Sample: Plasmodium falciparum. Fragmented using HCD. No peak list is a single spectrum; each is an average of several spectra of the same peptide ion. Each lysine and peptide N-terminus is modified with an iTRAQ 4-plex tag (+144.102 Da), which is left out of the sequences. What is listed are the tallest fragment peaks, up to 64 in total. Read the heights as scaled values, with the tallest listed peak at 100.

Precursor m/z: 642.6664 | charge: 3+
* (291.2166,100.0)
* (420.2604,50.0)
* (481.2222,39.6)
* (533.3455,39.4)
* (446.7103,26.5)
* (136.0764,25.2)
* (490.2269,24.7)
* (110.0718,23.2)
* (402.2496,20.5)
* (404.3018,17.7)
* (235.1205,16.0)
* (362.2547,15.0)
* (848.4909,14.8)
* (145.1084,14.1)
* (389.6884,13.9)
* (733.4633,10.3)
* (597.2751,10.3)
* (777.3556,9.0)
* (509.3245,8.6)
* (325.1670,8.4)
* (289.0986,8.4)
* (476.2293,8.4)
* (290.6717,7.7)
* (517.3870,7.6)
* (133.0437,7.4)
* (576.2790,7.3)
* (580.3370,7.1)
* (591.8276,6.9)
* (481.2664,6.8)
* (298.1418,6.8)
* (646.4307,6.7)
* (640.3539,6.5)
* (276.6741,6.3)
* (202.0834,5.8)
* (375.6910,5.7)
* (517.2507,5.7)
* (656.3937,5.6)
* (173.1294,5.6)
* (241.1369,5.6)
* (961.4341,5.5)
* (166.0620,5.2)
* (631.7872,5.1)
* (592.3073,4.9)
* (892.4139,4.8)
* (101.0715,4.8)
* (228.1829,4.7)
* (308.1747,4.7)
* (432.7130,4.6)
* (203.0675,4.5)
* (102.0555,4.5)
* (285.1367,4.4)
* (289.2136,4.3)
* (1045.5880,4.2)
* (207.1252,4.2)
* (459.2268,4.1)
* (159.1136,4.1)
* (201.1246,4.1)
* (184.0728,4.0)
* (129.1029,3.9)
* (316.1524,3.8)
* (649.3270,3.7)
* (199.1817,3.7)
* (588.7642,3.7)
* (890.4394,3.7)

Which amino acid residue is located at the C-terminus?
It is lysine (K).

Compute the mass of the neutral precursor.
The neutral mass is 1924.977 Da, from (m/z − 1.00728) × 3.

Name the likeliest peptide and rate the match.
YHFGENSVDSLIEK
Estimated confidence: firm

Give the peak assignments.
291.22 (y1+), 420.26 (y2+), 481.22 (b7-H2O++), 533.35 (y3+), 446.71 (b6++), 136.08 (immonium Y), 490.23 (b7++), 110.07 (immonium H), 402.25 (y2-H2O+), 848.49 (y6+), 145.11 (cleaved tag), 389.69 (b5++), 733.46 (y5+), 597.28 (b9++), 325.17 (b4++), 298.14 (internal DSL-H2O), 646.43 (y4+), 202.08 (internal NS), 173.13 (internal SL-CO), 961.43 (b7-H2O+), 631.79 (b10-H2O++), 592.31 (b3+), 892.41 (b6+), 308.17 (b1+), 203.07 (internal DS), 102.06 (immonium E), 285.14 (internal HF), 201.12 (internal SL), 184.07 (internal NS-H2O), 316.15 (internal DSL), 649.33 (b4+), 588.76 (b9-NH3++)

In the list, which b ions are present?
b1, b3, b4, b5, b6, b7 and b9.

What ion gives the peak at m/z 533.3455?
The peak at m/z 533.3455 comes from y3+, that is, the last 3 residues (IEK), charge 1+.

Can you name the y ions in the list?
y1, y2, y3, y4, y5 and y6.